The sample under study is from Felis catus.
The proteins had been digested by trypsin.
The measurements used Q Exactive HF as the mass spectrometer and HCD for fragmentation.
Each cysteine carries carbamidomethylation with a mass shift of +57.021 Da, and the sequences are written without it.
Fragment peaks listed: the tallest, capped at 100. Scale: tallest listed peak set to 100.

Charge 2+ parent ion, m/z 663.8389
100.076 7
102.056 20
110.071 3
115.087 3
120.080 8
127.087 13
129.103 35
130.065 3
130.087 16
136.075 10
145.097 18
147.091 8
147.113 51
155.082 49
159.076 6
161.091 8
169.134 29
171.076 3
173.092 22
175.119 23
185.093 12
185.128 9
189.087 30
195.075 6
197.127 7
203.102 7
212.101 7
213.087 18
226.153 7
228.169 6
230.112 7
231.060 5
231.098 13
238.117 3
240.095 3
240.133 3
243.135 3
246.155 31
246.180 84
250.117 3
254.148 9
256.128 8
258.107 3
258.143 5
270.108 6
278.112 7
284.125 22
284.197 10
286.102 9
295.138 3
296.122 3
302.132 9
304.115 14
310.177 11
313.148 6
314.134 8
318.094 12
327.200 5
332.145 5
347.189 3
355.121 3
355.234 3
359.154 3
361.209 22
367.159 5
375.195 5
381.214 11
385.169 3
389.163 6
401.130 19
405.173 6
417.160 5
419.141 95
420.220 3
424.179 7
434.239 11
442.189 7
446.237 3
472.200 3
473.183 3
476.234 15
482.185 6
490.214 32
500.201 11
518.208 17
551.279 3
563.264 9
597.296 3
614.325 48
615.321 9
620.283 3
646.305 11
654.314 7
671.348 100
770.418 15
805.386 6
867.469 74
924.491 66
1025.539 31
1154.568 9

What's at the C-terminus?
Arginine, R.

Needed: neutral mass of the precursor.
1325.663 Da, found by subtracting 1.00728 from the m/z and multiplying the difference by 2.

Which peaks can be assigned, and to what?
671.348	y7
867.469	y9
924.491	y10
155.082	b2-H2O
614.325	y6
246.155	y2
1025.539	y11
175.119	y1
173.092	b2
284.125	b3-H2O
102.056	E immonium
145.097	a2
770.418	y8
434.239	y9++
302.132	b3
254.148	internal-GPV
314.134	internal-TET-H2O
256.128	internal-TGP
442.189	b5-H2O
332.145	internal-TET
375.195	y3
597.296	y6-NH3
238.117	internal-TGP-H2O
446.237	y4
385.169	b4-H2O
240.133	internal-PAA

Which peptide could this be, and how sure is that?
#1 ATETGPVGPAAEAR (0.99)

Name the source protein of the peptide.
Calponin-homology (CH) domain-containing protein (SPECC1, A0ABI7ZM49), residues 643 to 656.

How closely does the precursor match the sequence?
Against the calculated m/z of 663.8360, the error is +4.3 ppm.